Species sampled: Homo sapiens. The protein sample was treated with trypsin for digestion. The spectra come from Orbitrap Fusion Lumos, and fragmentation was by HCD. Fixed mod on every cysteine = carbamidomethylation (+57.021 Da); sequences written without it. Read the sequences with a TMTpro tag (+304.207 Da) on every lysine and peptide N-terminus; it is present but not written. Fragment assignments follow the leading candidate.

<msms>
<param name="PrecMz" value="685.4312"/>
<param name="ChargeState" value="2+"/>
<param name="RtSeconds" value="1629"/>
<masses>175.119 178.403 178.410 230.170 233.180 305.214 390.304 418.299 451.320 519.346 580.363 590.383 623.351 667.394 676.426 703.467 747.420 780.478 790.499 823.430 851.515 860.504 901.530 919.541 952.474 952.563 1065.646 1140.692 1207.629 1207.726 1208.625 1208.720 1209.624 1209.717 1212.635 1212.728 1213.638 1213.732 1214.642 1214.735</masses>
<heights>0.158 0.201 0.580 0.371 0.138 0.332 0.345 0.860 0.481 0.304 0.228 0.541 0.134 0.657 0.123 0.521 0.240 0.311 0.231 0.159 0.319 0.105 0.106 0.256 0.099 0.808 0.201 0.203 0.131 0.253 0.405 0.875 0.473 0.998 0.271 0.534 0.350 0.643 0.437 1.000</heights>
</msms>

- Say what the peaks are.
  * 418.299 = b1
* 952.563 = y6
* 667.394 = y3
* 590.383 = b3
* 703.467 = b4
* 451.320 = y1
* 390.304 = a1
* 305.214 = tag ion
* 851.515 = y5
* 780.478 = y4
* 519.346 = b2
* 919.541 = b6
* 790.499 = b5
* 580.363 = y2
* 676.426 = p-H2O²⁺
* 901.530 = b6-H2O

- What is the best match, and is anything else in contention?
  ITALSEK (almost certain)
Likely interfering peptide: LEAEIATYR, charge 2, m/z 685.39; its peaks: y1 175.119, y5 623.351, b4 747.420, y7 823.430, b5 860.504, y8 952.474